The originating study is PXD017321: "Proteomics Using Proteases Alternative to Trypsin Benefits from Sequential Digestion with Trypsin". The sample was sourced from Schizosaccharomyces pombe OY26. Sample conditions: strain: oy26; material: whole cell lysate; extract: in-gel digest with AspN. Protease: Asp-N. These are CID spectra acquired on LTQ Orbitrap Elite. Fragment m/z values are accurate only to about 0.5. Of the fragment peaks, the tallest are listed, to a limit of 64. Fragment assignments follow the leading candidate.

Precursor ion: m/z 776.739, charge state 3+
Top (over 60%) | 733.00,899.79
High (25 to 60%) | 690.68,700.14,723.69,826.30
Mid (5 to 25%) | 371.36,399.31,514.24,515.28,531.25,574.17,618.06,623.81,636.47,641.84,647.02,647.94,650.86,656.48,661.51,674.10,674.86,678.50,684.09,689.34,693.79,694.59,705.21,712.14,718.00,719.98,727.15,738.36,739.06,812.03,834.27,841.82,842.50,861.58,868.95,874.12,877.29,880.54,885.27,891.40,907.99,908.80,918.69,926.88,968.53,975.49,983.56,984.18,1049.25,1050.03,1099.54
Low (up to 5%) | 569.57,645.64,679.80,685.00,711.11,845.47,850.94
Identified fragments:
- 531.25: y5+
- 678.50: y6+ +F
- 733.00: y13++
- 907.99: y16++ +PRP
- 514.24: b4+
- 647.94: b11++
- 712.14: b12++ +K
- 826.30: b14++ +EV
- 899.79: b15++ +F
- 983.56: b17++ +PA
- 1049.25: b18++ +M
- 700.14: b18+++
- 515.28: b4+ isotope
Peptide: DRIEPRPTSIEKEVFPAMVN
Estimated confidence: good, 90%
Chemical formula: C102H166N28O32S; Monoisotopic mass: 2327.1944 Da; Explained intensity: 42%; Cleavages seen: 8 of 19; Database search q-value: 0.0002; Protein match: Mannose-1-phosphate guanyltransferase (mpg1, O74484); Taxon: Schizosaccharomyces pombe; Measured neutral mass: 2327.195 Da